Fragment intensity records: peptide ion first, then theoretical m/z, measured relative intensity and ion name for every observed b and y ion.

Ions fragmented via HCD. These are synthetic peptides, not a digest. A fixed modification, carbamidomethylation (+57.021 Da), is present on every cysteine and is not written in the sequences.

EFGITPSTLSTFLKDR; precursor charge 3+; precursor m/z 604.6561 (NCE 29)
175.119, 50 y1
277.118, 50 b2
290.146, 20 y2
334.140, 60 b3
418.241, 30 y3
433.740, 10 y7++
447.224, 10 b4
490.282, 10 y8++
531.325, 20 y4
540.806, 50 y9++
584.322, 90 y10++
632.848, 999 y11++
678.393, 30 y5
683.372, 959 y12++
739.914, 30 y13++
768.425, 230 y14++
779.441, 50 y6
841.959, 10 y15++
866.473, 120 y7
979.557, 50 y8
1080.605, 40 y9
1167.637, 40 y10
1264.690, 50 y11

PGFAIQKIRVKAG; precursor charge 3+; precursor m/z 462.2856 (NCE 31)
147.076, 90 y2
155.081, 210 b2
275.171, 30 y3
302.150, 90 b3
373.187, 110 b4
374.240, 10 y4
386.264, 20 y7++
450.293, 60 y8++
486.271, 60 b5
506.309, 30 b9++
506.835, 170 y9++
530.341, 70 y5
542.353, 290 y10++
614.330, 20 b6
615.888, 330 y11++
619.890, 60 b11++
643.425, 130 y6
644.398, 999 y12++
771.520, 150 y7
899.578, 100 y8
1012.663, 30 y9

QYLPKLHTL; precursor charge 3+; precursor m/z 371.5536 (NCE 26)
132.102, 120 y1
233.150, 200 y2
292.129, 20 b2
306.197, 30 y5++
354.724, 999 y6++
370.208, 100 y3
411.266, 170 y7++
440.756, 20 b7++
483.293, 120 y4
491.279, 90 b8++
492.797, 40 y8++
611.388, 130 y5
708.440, 300 y6

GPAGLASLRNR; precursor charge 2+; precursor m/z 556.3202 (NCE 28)
155.081, 702 b2
175.119, 999 y1
226.119, 593 b3
283.140, 421 b4
289.162, 421 y2
358.712, 140 y6++
396.224, 671 b5
415.254, 156 y7++
443.764, 562 y8++
467.261, 390 b6
479.283, 406 y9++
558.347, 125 y4
645.379, 421 y5
716.416, 905 y6
823.478, 390 b9
886.522, 297 y8
937.521, 812 b10
957.559, 140 y9

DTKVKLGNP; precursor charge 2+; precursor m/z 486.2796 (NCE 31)
116.071, 999 y1
217.082, 100 b2
230.114, 40 y2
287.135, 10 y3
345.177, 60 b3
371.727, 50 b7++
378.242, 200 y7++
400.219, 30 y4
428.766, 340 y8++
444.245, 140 b4
528.314, 160 y5
572.340, 30 b5
627.382, 340 y6
685.424, 60 b6
742.446, 140 b7
755.477, 130 y7
856.489, 230 b8

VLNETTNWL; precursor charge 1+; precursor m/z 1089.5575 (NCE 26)
213.160, 30 b2
318.181, 130 y2
327.203, 100 b3
432.224, 80 y3
456.245, 190 b4
533.272, 90 y4
557.293, 230 b5
634.320, 110 y5
658.341, 200 b6
763.362, 70 y6
772.384, 430 b7
877.405, 130 y7
958.463, 999 b8
990.489, 20 y8

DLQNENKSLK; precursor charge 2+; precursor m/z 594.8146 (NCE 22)
147.113, 320 y1
229.118, 160 b2
260.197, 80 y2
347.229, 160 y3
357.177, 180 b3
471.220, 60 b4
480.759, 789 y8++
537.301, 999 y9++
589.367, 190 y5
600.262, 110 b5
718.409, 100 y6
832.452, 569 y7
929.432, 120 b8
960.511, 250 y8
1042.516, 330 b9

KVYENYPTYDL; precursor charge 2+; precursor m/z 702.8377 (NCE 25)
132.102, 250 y1
228.171, 50 b2
247.129, 779 y2
391.234, 80 b3
410.192, 170 y3
447.721, 30 b7++
498.245, 40 b8++
511.240, 30 y4
520.277, 130 b4
608.293, 689 y5
634.320, 110 b5
637.290, 100 b10++
771.356, 130 y6
797.383, 999 b6
894.436, 70 b7
995.483, 629 b8
1158.547, 619 b9
1273.573, 370 b10

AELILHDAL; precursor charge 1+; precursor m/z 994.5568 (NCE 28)
201.087, 80 b2
314.171, 400 b3
427.255, 430 b4
455.225, 999 y4
540.339, 170 b5
568.309, 470 y5
677.398, 440 b6
681.393, 60 y6
792.425, 649 b7
794.477, 110 y7
863.462, 539 b8